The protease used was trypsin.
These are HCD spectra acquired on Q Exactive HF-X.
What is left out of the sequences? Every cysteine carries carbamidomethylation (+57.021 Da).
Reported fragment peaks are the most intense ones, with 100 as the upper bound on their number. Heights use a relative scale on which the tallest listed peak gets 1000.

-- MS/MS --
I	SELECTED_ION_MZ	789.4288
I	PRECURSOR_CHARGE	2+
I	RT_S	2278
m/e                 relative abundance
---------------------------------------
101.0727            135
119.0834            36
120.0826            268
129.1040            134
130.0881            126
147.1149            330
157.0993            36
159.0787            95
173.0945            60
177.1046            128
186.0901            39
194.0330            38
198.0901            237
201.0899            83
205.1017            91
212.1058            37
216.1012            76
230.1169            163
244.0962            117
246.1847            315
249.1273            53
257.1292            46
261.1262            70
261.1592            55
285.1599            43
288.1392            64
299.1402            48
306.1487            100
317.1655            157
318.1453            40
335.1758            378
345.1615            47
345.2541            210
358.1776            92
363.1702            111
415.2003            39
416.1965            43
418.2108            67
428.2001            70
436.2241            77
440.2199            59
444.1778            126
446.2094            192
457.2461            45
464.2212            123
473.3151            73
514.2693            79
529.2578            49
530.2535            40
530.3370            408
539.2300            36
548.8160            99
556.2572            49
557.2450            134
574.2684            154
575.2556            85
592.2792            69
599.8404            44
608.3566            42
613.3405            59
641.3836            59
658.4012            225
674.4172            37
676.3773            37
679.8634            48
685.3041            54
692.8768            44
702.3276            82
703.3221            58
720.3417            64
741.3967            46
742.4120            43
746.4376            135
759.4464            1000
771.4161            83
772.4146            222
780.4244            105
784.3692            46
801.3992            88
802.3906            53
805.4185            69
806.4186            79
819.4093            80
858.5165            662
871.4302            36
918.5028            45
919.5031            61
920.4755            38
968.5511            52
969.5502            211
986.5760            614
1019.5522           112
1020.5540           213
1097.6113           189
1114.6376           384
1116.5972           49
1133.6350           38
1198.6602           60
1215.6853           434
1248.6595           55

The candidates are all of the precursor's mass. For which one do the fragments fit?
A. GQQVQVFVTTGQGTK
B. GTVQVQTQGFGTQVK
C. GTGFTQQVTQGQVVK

C. b and y ions matched: 2 for A, 4 for B and 18 for C.

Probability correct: 99%
Peaks accounted for: 101.0727 imm(Q), 120.0826 imm(F), 129.1040 y1-H2O, 130.0881 y1-NH3, 147.1149 y1, 159.0787 b2, 177.1046 int GF-CO, 186.0901 int QG, 198.0901 b3-H2O, 205.1017 int GF, 212.1058 int TQ-H2O, 216.1012 b3, 230.1169 int TQ, 246.1847 y2, 249.1273 int FT, 257.1292 int QQ, 285.1599 int GQV, 288.1392 int TGF-H2O, 306.1487 int TGF, 335.1758 a4, 345.1615 b4-H2O, 345.2541 y3, 358.1776 int TQQ, 363.1702 b4, 415.2003 int TQGQ, 436.2241 a5, 446.2094 b5-H2O, 457.2461 int TQQV, 464.2212 b5, 473.3151 y4, 530.3370 y5, 548.8160 y10-H2O++, 574.2684 b6-H2O, 575.2556 b6-NH3, 592.2792 b6, 658.4012 y6, 702.3276 b7-H2O, 720.3417 b7, 759.4464 y7, 780.4244 precursor-H2O++, 801.3992 b8-H2O, 802.3906 b8-NH3, 819.4093 b8, 858.5165 y8, 969.5502 y9-NH3, 986.5760 y9, 1097.6113 y10-NH3, 1114.6376 y10, 1198.6602 y11-NH3, 1215.6853 y11